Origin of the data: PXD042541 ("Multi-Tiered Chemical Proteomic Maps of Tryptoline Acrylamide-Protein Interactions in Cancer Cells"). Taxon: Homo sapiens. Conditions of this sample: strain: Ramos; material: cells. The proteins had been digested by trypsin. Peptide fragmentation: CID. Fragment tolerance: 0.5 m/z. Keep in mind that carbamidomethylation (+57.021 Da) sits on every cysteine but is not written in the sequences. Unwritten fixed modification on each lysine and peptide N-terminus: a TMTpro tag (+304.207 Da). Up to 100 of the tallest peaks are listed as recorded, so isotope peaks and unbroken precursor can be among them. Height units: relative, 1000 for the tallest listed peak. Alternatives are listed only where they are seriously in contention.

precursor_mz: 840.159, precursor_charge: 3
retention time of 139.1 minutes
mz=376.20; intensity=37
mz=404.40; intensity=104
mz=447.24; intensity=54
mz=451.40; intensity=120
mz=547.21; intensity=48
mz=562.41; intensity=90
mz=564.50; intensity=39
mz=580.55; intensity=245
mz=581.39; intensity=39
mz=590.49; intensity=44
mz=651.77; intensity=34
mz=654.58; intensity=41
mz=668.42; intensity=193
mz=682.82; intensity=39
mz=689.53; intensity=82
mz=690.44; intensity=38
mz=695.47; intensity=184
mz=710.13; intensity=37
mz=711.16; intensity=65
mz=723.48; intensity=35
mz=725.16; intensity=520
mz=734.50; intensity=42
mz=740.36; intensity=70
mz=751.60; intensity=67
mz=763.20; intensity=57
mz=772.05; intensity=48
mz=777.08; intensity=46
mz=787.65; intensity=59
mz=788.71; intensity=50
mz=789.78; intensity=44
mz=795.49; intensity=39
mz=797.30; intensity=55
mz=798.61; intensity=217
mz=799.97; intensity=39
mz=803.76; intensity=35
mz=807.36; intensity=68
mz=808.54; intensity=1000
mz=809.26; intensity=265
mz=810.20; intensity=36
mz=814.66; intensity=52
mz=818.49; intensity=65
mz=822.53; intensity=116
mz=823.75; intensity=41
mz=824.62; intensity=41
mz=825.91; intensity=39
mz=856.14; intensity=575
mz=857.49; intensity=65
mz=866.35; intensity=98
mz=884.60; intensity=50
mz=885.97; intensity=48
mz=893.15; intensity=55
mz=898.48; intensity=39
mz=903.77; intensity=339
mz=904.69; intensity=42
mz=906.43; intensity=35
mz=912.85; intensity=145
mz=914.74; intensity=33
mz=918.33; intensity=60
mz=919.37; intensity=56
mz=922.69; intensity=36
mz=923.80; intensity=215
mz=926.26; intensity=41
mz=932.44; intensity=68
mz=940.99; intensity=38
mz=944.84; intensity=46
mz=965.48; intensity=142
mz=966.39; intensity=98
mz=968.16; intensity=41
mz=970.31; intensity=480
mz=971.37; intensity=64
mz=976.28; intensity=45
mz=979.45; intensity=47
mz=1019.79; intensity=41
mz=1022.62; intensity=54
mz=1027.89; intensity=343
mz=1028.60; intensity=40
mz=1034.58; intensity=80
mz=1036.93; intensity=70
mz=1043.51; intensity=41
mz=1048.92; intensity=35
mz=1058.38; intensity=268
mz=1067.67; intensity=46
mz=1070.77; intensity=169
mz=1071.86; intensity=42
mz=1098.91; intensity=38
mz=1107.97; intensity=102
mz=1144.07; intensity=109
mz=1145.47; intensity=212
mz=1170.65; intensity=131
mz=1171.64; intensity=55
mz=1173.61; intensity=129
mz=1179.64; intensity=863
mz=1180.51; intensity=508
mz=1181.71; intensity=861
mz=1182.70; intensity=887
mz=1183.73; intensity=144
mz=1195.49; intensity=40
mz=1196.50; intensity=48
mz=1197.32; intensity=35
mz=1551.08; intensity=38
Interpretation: VGEVVDKLFDLDEK
Reliability: 0.99
PTMs: only the fixed ones
Molecular formula: C96[13C]21H191N19[15N]6O34
Theoretical neutral mass: 2517.4512 Da
Matched intensity: 42%
Bonds covered: 12 of 13
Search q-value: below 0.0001
Protein match: Protein SAAL1 (SAAL1, Q96ER3)
Taxon: Homo sapiens
Residues the ladder does not order: G2-E3
Marked peaks: 451.40 y1 | 580.55 y2 | 695.47 y3 | 808.54 y4 | 923.80 y5 | 1070.77 y6 | 866.35 y9++ | 965.48 y11++ | 1058.38 y13++ | 404.40 b1 | 590.49 b3 | 689.53 b4 | 903.77 b6 | 668.42 b7++ | 725.16 b8++ | 798.61 b9++ | 856.14 b10++ | 912.85 b11++ | 970.31 b12++ | 1034.58 b13++ | 562.41 a3 or y2-H2O | 581.39 y2 M+1 | 690.44 b4 M+1 | 904.69 b6 M+1 | 1071.86 y6 M+1